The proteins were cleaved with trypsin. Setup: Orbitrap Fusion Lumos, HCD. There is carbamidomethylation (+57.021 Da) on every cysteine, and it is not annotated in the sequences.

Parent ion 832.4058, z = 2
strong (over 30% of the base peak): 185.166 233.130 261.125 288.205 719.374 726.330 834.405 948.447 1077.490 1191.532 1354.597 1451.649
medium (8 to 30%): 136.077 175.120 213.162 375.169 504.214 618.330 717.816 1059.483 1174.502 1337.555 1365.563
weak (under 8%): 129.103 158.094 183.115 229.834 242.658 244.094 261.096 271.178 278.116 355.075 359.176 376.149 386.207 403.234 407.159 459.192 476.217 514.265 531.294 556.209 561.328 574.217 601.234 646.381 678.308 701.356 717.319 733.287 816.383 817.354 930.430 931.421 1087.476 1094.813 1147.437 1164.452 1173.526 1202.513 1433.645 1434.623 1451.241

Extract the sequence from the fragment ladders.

The neutral mass of the precursor (m/z 832.4058, 2+) is 1662.797 Da.

y series, C-terminal residue first, counted from water plus a proton (19.018):
y1 175.120: +156.102 = R
y2 288.205: +113.085 = L/I
y3 403.234: +115.029 = D
y4 531.294: +128.060 = Q
y5 618.330: +87.036 = S
y6 719.374: +101.044 = T
y7 834.405: +115.031 = D
y8 948.447: +114.042 = N
y9 1077.490: +129.043 = E
y10 1191.532: +114.042 = N
y11 1354.597: +163.065 = Y
y12 1451.649: +97.052 = P
Going from the last y ion to the whole peptide (MH+): 212.16 = a mass that would fit L/I + V

Reading, N- to C-terminus: [gap 212.16]PYNENDTSQDLR (unresolved stretches are given as masses). Any L could be I.

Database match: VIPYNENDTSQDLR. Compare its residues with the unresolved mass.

- VI: calculated 212.152, observed 212.16
Whole peptide: calculated 1662.785 Da, measured 1662.797.

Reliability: 99%
Assigned peaks:
136.077  Y immonium
158.094  y1-17
175.120  y1
185.166  a2
213.162  b2
233.130  internal-PY-28
244.094  internal-NE
261.125  internal-PY
271.178  y2-17
278.116  internal-YN
288.205  y2
375.169  internal-PYN
386.207  y3-17
403.234  y3
407.159  internal-YNE
504.214  internal-PYNE
514.265  y4-17
531.294  y4
618.330  y5
701.356  y6-18
717.319  y12-18(2+)
717.816  y12-17(2+)
719.374  y6
726.330  y12(2+)
733.287  internal-PYNEND
816.383  y7-18
834.405  y7
930.430  y8-18
931.421  y8-17
948.447  y8
1059.483  y9-18
1077.490  y9
1173.526  y10-18
1174.502  y10-17
1191.532  y10
1354.597  y11
1433.645  y12-18
1434.623  y12-17
1451.649  y12